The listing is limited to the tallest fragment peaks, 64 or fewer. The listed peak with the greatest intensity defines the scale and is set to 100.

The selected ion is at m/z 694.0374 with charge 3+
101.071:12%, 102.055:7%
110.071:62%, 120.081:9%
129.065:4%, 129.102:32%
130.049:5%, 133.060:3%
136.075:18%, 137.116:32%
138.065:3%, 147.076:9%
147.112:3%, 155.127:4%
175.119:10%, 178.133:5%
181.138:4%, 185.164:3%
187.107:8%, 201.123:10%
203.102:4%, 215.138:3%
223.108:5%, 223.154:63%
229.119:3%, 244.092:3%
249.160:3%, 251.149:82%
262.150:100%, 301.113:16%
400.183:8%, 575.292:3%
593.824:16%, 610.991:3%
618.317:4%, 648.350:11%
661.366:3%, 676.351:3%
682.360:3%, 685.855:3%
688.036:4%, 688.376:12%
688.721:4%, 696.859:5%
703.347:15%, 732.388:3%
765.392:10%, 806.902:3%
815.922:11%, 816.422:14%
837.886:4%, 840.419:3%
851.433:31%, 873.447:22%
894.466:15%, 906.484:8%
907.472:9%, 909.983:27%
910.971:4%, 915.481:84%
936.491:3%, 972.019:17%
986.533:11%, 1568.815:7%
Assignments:
* 175.119 = y1 +R
* 262.150 = y2 +S
* 618.317 = y6
* 894.466 = y8 +YI
* 696.859 = y13++
* 765.392 = y14++ +H
* 815.922 = y15++ +T
* 851.433 = y16++ +A
* 915.481 = y17++ +K
* 972.019 = y18++ +L
* 648.350 = y18+++
* 251.149 = b2 +HL
* 688.376 = b6
* 593.824 = b11++
* 909.983 = b17++
* 806.902 = y15-H2O++
* 906.484 = y17-H2O++
* 223.154 = a2
* 688.036 = p-H2O+++
* 101.071 = int. AG-CO
* 129.065 = int. AG
* 201.123 = int. ID-CO
* 229.119 = int. ID
* 110.071 = imm(H)
* 136.075 = imm(Y)
* 816.422 = y15++ iso1
Peptide: HLKATHGGRIDYIAGLDSR
Est. probability: 99%
Formula: C90H146N30O27 | Calculated mass: 2079.0974 Da | Precursor mass error: -3.4 ppm | Intensity explained: 70% | Backbone bonds with an ion: 10 of 18

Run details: This sample is of Homo sapiens origin. The sample: material: cell lysate; method: SILAC, Q Exactive; silac pair: MCF-10A vs MCF-7. Peptides were produced with trypsin as the protease. The fragmentation method was HCD.